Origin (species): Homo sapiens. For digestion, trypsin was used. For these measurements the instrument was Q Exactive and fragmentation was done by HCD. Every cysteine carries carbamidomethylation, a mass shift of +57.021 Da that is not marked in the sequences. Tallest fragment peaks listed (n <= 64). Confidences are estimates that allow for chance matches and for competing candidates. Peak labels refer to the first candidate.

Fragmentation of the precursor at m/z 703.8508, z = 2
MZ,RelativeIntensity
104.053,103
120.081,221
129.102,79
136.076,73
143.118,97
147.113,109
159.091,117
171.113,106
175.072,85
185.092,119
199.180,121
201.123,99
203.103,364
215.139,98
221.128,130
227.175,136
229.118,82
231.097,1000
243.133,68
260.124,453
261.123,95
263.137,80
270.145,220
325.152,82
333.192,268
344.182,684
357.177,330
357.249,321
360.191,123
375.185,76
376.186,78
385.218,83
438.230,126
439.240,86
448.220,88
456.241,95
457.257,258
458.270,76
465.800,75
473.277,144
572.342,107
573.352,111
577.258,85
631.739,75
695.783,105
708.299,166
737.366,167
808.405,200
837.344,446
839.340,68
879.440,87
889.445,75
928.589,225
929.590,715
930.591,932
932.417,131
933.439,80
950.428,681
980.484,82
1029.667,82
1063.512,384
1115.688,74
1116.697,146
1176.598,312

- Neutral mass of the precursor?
  1405.687 Da, calculated as (m/z − 1.00728) × 2.

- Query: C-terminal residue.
  Residue: lysine (K).

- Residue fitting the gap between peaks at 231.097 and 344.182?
  A residue mass of 113.084, that of leucine or isoleucine (L/I), matches the observed gap of 113.085.

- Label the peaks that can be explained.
  104.053: immonium M; 129.102: y1-H2O; 147.113: y1; 159.091: immonium W; 203.103: a2; 231.097: b2; 333.192: y2; 344.182: b3; 448.220: y3; 577.258: y4; 708.299: y5; 837.344: y6; 932.417: y7-H2O; 950.428: y7; 1063.512: y8; 1176.598: y9

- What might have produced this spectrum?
  TELLIEMEDWK
Confidence: very high, 99%

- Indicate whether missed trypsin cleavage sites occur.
  Zero.

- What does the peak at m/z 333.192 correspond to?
  The signal at m/z 333.192 is annotated y2: the last 2 residues (WK), charge 1+.

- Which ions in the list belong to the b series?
  b2 and b3.